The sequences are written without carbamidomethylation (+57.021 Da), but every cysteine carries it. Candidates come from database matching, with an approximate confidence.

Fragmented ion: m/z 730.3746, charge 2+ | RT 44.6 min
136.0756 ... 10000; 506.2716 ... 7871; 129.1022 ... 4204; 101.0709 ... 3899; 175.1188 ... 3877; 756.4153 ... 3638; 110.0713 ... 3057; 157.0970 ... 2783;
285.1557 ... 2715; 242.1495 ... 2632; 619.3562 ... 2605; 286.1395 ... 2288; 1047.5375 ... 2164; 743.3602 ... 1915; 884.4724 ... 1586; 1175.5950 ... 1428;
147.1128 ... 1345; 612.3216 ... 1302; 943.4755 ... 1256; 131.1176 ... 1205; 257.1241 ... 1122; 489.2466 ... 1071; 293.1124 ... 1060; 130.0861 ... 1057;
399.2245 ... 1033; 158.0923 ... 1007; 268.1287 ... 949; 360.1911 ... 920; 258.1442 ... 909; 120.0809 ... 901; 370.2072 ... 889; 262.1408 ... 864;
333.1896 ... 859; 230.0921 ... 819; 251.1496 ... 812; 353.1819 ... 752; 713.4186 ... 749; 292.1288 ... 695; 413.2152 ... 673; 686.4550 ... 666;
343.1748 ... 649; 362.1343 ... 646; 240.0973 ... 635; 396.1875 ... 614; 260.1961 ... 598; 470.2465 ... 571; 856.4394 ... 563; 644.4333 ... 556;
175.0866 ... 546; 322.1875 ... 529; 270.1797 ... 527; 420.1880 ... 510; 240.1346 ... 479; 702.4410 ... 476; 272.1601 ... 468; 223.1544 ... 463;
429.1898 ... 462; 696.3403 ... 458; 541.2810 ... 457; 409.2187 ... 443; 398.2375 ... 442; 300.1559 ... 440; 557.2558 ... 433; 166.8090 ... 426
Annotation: 175.1188 y1; 322.1875 y2; 409.2187 y3; 506.2716 y4; 619.3562 y5; 756.4153 y6; 884.4724 y7; 1047.5375 y8; 1175.5950 y9; 157.0970 b1; 285.1557 b2; 413.2152 b3; 158.0923 y1-17; 489.2466 y4-17; 268.1287 b2-17; 396.1875 b3-17; 129.1022 a1; 223.1544 HL-28 internal; 251.1496 HL internal; 257.1241 QQ internal; 292.1288 QY internal; 420.1880 QQY internal; 429.1898 YQH internal; 101.0709 immonium Q; 110.0713 immonium H; 120.0809 immonium F; 136.0756 immonium Y
Best match: (+43.01)-LQQYQHLPSFR 99%
Elemental formula: C66H98N20O18 | Monoisotopic mass: 1458.7368 Da | Precursor error: -1.5 ppm | Source protein: Vacuolar protein sorting-associated protein 51 homolog (VPS51, Q9UID3) | Location: 210-220 | Taxon: Homo sapiens | Precursor neutral mass: 1458.735 Da

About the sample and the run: Derived from Homo sapiens. Conditions of this sample: clinical group: histologically normal; time: adult; material: monocytes; extract: basic reversed-phase peptide fractionation; method: basic reversed-phase fractionation, LTQ Orbitrap Velos; fraction: 21. Fragmentation method: HCD.